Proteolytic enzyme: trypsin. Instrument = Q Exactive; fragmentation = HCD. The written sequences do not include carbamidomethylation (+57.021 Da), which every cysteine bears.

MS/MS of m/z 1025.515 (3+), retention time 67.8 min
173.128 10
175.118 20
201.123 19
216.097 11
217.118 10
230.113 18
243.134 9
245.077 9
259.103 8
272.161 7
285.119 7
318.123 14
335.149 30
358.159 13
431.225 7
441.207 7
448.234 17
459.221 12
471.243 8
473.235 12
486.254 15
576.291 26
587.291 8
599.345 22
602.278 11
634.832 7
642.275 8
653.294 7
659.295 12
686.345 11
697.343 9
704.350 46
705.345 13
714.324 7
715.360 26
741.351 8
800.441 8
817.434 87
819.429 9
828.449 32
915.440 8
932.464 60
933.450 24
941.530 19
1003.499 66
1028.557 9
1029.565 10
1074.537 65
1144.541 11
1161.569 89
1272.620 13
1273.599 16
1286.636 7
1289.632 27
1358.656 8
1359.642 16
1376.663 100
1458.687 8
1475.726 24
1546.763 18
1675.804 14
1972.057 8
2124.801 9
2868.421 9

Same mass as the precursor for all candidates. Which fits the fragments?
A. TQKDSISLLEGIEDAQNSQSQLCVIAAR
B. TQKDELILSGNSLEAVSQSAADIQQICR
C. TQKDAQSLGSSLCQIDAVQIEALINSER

Option B.

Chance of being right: 99%
Annotation:
ion	m/z
int LS-CO	173.128
y1	175.118
int LS	201.123
int SQ	216.097
b2	230.113
int EL	243.134
int DE	245.077
int SGN	259.103
y2-NH3	318.123
y2	335.149
int DEL	358.159
y3	448.234
int DELI	471.243
b4	473.235
int KDEL	486.254
y4	576.291
b5	602.278
b12-H2O²⁺	634.832
y5	704.350
b6	715.360
y6	817.434
b7	828.449
y7-NH3	915.440
y7	932.464
b8	941.530
y8	1003.499
b9	1028.557
b9 isotope	1029.565
y9	1074.537
y10-NH3	1144.541
y10	1161.569
y11	1289.632
y12-H2O	1358.656
y12-NH3	1359.642
y12	1376.663
y13-NH3	1458.687
y13	1475.726
y14	1546.763
y15	1675.804